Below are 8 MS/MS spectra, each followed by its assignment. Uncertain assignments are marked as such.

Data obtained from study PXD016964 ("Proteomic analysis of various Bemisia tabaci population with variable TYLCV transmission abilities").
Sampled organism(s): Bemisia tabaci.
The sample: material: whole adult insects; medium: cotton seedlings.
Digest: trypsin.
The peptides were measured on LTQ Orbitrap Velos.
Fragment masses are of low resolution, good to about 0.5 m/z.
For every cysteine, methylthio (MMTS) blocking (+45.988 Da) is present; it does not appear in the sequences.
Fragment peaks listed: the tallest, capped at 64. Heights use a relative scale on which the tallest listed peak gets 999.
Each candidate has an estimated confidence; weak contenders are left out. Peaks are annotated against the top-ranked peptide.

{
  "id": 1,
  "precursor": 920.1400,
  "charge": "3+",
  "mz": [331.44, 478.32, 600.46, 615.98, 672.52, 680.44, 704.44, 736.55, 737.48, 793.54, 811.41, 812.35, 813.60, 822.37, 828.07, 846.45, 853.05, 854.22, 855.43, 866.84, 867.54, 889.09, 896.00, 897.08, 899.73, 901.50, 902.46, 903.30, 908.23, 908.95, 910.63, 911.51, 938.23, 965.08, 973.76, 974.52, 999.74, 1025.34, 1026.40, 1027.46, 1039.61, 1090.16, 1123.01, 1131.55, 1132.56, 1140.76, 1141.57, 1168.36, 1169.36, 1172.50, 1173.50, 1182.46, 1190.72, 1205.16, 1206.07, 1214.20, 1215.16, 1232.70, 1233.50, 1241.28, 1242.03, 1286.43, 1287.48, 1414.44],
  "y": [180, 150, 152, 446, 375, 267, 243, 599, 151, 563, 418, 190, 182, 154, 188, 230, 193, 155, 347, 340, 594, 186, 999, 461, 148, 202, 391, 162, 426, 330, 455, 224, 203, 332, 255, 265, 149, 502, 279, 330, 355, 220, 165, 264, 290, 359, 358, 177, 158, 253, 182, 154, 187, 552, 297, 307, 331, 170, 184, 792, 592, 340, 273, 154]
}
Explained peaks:
- 478.32: y4
- 680.44: y6 +TT
- 811.41: y7 +M
- 1025.34: y9 +TL
- 1172.50: y10 +F
- 1286.43: y11 +N
- 1414.44: y12 +Q
- 910.63: y15²⁺ +YEI
- 1027.46: y17²⁺ +PH
- 1190.72: y20²⁺ +VAR
- 1241.28: y21²⁺ +T
- 704.44: b6
- 938.23: b8 +PH
- 615.98: b10²⁺ +YE
- 672.52: b11²⁺ +I
- 736.55: b12²⁺ +Q
- 793.54: b13²⁺ +N
- 866.84: b14²⁺ +F
- 973.76: b16²⁺ +TL
- 1039.61: b17²⁺ +M
- 1090.16: b18²⁺ +T
- 1214.20: b20²⁺ +TF
- 901.50: y15-H2O²⁺
- 965.08: b16-H2O²⁺
- 1131.55: b19-H2O²⁺
- 1205.16: b20-H2O²⁺
- 1140.76: b19²⁺ or y19²⁺
- 812.35: y7 iso1
- 1026.40: y9 iso1
- 1173.50: y10 iso1
- 1287.48: y11 iso1
Interpretation: YITVARPHYEIQNFTLMTTFPSK isolated at M+1
Estimated confidence: near certain, 99%
Observed mass: 2757.398 Da (M+1 peak)
Order taken from the database: Y1-I2, V4-R6, P7-H8, Y9-E10, T15-L16, P21-K23

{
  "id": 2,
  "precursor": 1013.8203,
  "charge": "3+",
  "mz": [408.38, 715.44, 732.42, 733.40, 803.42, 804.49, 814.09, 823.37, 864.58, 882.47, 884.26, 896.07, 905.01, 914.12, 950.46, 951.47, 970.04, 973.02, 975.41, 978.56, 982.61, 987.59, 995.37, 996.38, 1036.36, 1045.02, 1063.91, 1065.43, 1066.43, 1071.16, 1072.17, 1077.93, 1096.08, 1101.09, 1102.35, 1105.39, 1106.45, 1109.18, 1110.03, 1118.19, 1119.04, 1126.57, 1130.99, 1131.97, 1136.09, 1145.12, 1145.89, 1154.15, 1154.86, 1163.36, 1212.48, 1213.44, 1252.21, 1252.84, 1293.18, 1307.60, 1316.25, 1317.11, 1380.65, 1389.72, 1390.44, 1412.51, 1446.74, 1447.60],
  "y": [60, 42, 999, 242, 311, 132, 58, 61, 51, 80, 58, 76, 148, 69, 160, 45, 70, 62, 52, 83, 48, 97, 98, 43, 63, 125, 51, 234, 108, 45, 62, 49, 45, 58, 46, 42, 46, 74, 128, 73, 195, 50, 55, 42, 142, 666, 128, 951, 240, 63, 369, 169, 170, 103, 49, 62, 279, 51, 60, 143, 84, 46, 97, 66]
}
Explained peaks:
- 803.42: y7
- 950.46: y8 +F
- 1065.43: y9 +D
- 1212.48: y10 +F
- 1412.51: y12 +SI
- 1077.93: y18²⁺
- 884.26: b7
- 814.09: b13²⁺
- 914.12: b15²⁺ +SI
- 987.59: b16²⁺ +F
- 1045.02: b17²⁺ +D
- 1154.15: b19²⁺ +FA
- 1252.21: b21²⁺ +PV
- 1316.25: b22²⁺ +Q
- 1389.72: b23²⁺ +F
- 1446.74: b24²⁺ +N
- 1126.57: b9-H2O
- 905.01: b15-H2O²⁺
- 978.56: b16-H2O²⁺
- 1145.12: b19-H2O²⁺
- 732.42: y6 or b12²⁺
- 804.49: y7 iso1
- 951.47: y8 iso1
- 1066.43: y9 iso1
- 1213.44: y10 iso1
Interpretation: VFHYSSYPYTAFYSIFDFAPVQFNK isolated at M+1
Estimated confidence: near certain, 99%
Observed mass: 3038.439 Da (M+1 peak)
Order taken from the database: V1-Y7, P8-Y13, S14-I15, P20-V21

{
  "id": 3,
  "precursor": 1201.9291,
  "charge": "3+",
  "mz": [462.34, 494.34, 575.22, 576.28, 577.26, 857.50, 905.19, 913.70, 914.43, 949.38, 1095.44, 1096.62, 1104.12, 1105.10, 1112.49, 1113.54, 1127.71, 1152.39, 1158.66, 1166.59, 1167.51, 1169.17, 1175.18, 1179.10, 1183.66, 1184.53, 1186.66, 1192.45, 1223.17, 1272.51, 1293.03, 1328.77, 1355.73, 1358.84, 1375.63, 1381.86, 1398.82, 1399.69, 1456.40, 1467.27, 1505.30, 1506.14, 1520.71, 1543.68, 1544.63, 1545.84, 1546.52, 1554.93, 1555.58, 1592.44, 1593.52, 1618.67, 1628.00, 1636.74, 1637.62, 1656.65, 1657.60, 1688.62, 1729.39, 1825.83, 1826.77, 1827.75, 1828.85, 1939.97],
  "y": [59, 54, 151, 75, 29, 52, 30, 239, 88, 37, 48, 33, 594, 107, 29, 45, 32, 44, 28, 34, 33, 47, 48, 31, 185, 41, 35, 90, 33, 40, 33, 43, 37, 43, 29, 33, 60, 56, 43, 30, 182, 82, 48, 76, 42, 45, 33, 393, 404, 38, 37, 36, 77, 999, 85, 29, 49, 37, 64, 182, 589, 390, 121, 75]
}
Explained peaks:
- 494.34: y4
- 857.50: b16²⁺
- 1826.77: b17 +L
- 913.70: b17²⁺
- 1456.40: b27²⁺
- 1555.58: b29²⁺ +VV
- 1636.74: b30²⁺ +Y
- 575.22: y5-H2O
- 1179.10: b22-H2O²⁺
- 1827.75: b17 iso1
Interpretation: NRFPN[Deamidated]AIIASEEDAALLALNSYSDGYNVVYPSK isolated at M+1
Estimated confidence: long shot, 30%
Close rivals: NRFPNAIIASEEDAALLALNSYSDGYN[Deamidated]VVYPSK isolated at M+1 [long shot, 25%]; N[Deamidated]RFPNAIIASEEDAALLALNSYSDGYNVVYPSK isolated at M+1 [long shot, 10%]; NRFPNAIIASEEDAALLALNSYSDGYNVVYPSK isolated at M+2 [long shot, 10%]; something unlisted [long shot, 25%]
A deamidated peptide is hard to tell from a heavier isotope of the unmodified one.
Observed mass: 3602.765 Da (M+1 peak)

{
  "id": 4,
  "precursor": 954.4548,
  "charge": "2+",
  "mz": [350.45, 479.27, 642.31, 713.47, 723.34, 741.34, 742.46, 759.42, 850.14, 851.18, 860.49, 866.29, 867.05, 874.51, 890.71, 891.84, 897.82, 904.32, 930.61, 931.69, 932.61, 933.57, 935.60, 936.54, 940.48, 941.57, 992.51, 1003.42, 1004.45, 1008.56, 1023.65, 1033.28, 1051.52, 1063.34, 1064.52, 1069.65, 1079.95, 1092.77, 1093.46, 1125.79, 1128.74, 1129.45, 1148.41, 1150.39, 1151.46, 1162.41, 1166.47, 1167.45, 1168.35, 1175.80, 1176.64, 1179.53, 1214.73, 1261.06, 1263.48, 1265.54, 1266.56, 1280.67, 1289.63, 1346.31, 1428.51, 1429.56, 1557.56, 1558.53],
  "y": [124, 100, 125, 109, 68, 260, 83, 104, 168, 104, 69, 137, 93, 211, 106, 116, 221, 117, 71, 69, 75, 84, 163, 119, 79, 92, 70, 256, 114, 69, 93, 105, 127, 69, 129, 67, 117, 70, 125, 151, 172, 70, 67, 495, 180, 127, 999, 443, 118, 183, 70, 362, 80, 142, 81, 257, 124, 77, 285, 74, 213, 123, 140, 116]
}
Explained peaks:
- 759.42: y7
- 874.51: y8 +D
- 1003.42: y9 +E
- 1166.47: y10 +Y
- 1265.54: y11 +V
- 1428.51: y12 +Y
- 1557.56: y13 +E
- 479.27: b3 +YWE
- 642.31: b4 +Y
- 904.32: b6 +VY
- 1033.28: b7 +E
- 723.34: b5-H2O
- 741.34: b5 or y7-H2O
- 1004.45: y9 iso1
- 1167.45: y10 iso1
- 1266.56: y11 iso1
- 1429.56: y12 iso1
Interpretation: YWEYVYEDSLDLIAK isolated at M+1
Estimated confidence: near certain, 99%
Observed mass: 1906.895 Da (M+1 peak)
Order taken from the database: Y1-W2, S9-K15

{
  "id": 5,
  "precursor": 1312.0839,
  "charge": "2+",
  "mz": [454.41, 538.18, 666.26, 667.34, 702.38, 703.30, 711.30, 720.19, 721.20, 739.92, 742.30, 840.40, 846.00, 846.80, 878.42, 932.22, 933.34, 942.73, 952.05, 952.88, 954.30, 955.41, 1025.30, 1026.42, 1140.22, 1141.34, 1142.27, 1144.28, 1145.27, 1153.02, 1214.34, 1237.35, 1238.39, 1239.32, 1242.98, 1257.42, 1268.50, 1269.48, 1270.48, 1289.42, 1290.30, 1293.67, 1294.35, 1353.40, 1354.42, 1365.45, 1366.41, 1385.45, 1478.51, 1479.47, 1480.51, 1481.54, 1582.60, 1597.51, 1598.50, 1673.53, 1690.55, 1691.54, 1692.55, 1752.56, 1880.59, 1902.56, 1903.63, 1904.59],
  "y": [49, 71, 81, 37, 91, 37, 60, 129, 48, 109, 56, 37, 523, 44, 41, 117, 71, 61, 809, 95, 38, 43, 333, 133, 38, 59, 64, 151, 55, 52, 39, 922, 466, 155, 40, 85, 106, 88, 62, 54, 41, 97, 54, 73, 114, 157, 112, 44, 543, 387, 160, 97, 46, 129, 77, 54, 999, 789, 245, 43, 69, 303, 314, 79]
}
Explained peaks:
- 711.30: y6
- 840.40: y7 +E
- 954.30: y8 +N
- 1025.30: y9 +A
- 1140.22: y10 +D
- 1237.35: y11 +P
- 1365.45: y12 +K
- 1478.51: y13 +L
- 739.92: y13²⁺
- 1690.55: y15 +PD
- 846.00: y15²⁺
- 1902.56: y17 +PD
- 952.05: y17²⁺
- 1153.02: y20²⁺ +TWD
- 720.19: b6
- 932.22: b8 +PD
- 1144.28: b10 +PD
- 1257.42: b11 +L
- 1385.45: b12 +K
- 1597.51: b14 +PD
- 1673.53: y15-NH3
- 942.73: y17-H2O²⁺
- 721.20: b6 iso1
- 933.34: b8 iso1
- 1026.42: y9 iso1
- 1145.27: b10 iso1
- 1238.39: y11 iso1
- 1366.41: y12 iso1
- 1479.47: y13 iso1
- 1598.50: b14 iso1
- 1691.54: y15 iso1
- 1903.63: y17 iso1
Interpretation: TSETWDPDPDLKPDANESAQSYR isolated at M+1
Estimated confidence: near certain, 99%
Observed mass: 2622.153 Da (M+1 peak)
Order taken from the database: T1-E3, T4-D6, P7-D8, P9-D10, S18-R23

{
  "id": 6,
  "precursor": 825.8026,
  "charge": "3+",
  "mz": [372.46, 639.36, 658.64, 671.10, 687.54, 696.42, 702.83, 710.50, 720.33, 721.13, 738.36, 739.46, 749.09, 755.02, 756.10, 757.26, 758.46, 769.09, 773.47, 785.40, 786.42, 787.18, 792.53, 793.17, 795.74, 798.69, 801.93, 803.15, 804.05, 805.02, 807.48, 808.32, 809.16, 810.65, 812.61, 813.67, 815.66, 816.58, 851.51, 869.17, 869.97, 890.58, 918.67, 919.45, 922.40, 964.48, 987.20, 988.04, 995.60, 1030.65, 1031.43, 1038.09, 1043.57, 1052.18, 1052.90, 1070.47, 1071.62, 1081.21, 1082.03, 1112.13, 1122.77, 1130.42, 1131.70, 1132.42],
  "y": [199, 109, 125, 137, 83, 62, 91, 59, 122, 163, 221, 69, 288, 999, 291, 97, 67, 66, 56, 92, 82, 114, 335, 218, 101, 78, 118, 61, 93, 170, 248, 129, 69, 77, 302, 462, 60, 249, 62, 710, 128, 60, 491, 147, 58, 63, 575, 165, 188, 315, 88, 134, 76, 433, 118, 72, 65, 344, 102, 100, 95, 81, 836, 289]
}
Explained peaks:
- 372.46: y4
- 696.42: y7 +PNI
- 1070.47: y10 +PNY
- 671.10: y13²⁺ +GGR
- 812.61: y16²⁺ +IAV
- 869.17: y17²⁺ +I
- 918.67: y18²⁺ +V
- 987.20: y19²⁺ +H
- 1030.65: y20²⁺ +S
- 687.54: y20³⁺
- 1081.21: y21²⁺ +T
- 1131.70: y22²⁺ +T
- 755.02: y22³⁺
- 792.53: y23³⁺ +L
- 639.36: b6
- 738.36: b7 +V
- 851.51: b8 +I
- 964.48: b9 +I
- 702.83: b14²⁺
- 995.60: b19²⁺
- 1052.18: b20²⁺ +I
- 1122.77: y22-H2O²⁺
- 710.50: a7
- 720.33: y14²⁺ or b7-H2O
- 739.46: b7 iso1
Interpretation: VLTTSHVIIAVGGRPNYPNIPGAK isolated at M+1
Estimated confidence: near certain, 99%
Observed mass: 2474.386 Da (M+1 peak)
Order taken from the database: A10-V11, G12-R14, P15-Y17, P18-N19, P21-K24

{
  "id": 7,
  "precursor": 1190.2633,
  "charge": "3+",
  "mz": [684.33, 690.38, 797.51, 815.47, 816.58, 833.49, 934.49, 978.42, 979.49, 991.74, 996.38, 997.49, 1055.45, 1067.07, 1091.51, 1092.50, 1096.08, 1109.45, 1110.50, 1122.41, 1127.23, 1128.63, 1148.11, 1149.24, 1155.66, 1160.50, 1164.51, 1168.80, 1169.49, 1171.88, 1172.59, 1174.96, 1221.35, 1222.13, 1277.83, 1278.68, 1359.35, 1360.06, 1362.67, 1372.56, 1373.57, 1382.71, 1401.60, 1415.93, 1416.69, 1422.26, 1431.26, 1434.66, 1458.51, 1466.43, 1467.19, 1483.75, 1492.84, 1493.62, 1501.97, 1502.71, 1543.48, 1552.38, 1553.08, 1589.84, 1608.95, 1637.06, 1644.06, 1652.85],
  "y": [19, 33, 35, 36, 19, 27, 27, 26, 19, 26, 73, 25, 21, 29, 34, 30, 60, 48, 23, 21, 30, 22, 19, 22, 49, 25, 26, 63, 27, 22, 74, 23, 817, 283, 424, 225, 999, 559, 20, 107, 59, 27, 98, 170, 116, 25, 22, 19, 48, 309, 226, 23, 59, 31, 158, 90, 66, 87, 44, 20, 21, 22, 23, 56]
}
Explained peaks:
- 690.38: y7
- 1372.56: y12
- 934.49: y16²⁺
- 1055.45: y18²⁺ +EI
- 1221.35: y21²⁺ +PYA
- 1277.83: y22²⁺ +I
- 1359.35: y23²⁺ +Y
- 1415.93: y24²⁺ +L
- 1466.43: y25²⁺ +T
- 1501.97: y26²⁺ +A
- 1552.38: y27²⁺ +T
- 1608.95: y28²⁺ +L
- 1589.84: b27²⁺
- 833.49: b8-H2O
- 1373.57: y12 iso1
Interpretation: TYSLTATLYIPYAEIREPLFAWYDSNVGASR isolated at M+1
Estimated confidence: near certain, 98%
Observed mass: 3567.768 Da (M+1 peak)
Order taken from the database: T1-S3, P11-A13, E14-I15, R16-L19, F20-D24, S25-V27, G28-R31

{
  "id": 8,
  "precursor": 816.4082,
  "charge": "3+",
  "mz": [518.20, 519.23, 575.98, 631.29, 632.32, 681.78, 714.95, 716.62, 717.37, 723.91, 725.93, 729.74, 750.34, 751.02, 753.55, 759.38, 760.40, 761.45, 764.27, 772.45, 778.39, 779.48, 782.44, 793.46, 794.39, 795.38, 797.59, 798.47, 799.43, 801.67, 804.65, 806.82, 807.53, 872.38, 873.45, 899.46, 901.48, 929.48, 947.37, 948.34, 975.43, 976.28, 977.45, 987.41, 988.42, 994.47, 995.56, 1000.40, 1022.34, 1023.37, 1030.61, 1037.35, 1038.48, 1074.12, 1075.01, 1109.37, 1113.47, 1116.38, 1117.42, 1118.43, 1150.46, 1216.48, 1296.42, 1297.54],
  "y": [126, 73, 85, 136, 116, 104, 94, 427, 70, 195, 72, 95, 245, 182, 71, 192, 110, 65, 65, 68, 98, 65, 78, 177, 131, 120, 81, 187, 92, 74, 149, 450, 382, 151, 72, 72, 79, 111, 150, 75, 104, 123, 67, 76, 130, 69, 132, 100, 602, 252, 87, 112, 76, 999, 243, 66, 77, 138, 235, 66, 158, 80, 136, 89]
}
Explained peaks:
- 778.39: y6
- 1022.34: y8 +PF
- 750.34: y12²⁺
- 807.53: y13²⁺ +D
- 929.48: y15²⁺ +KD
- 1030.61: y17²⁺ +AM
- 1074.12: y18²⁺ +S
- 716.62: y18³⁺
- 947.37: b8
- 1296.42: b11 +YSV
- 1037.35: b17²⁺
- 1150.46: y9 or b19²⁺
- 948.34: b8 iso1
- 1023.37: y8 iso1
- 1297.54: b11 iso1
Interpretation: WISAMKDDYSVKPFYLEPEK isolated at M+1
Estimated confidence: near certain, 99%
Observed mass: 2446.203 Da (M+1 peak)
Order taken from the database: W1-I2, A4-M5, K6-D7, Y9-V11, P13-F14, Y15-E17, P18-K20